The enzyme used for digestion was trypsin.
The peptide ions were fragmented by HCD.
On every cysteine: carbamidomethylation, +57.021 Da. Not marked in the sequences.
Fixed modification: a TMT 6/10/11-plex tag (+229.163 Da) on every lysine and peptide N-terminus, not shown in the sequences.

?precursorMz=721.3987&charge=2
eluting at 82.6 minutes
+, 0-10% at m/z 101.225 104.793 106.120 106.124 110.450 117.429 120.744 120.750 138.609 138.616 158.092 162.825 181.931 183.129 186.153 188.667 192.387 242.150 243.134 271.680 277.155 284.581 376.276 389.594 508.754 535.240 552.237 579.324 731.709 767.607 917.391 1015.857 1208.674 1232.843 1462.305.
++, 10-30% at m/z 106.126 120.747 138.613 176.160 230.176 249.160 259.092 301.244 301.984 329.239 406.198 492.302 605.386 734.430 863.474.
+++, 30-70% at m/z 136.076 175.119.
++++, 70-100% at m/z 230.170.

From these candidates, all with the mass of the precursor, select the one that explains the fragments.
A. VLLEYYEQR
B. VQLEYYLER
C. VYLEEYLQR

Candidate C.

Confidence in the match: 99%
Peaks accounted for: immonium Y at 136.076, y1-NH3 at 158.092, y1 at 175.119, cleaved tag at 230.170, a1 at 301.244, b1 at 329.239, YLE internal at 406.198, b2 at 492.302, YLEE internal at 535.240, y4 at 579.324, b3 at 605.386, b4 at 734.430, b5 at 863.474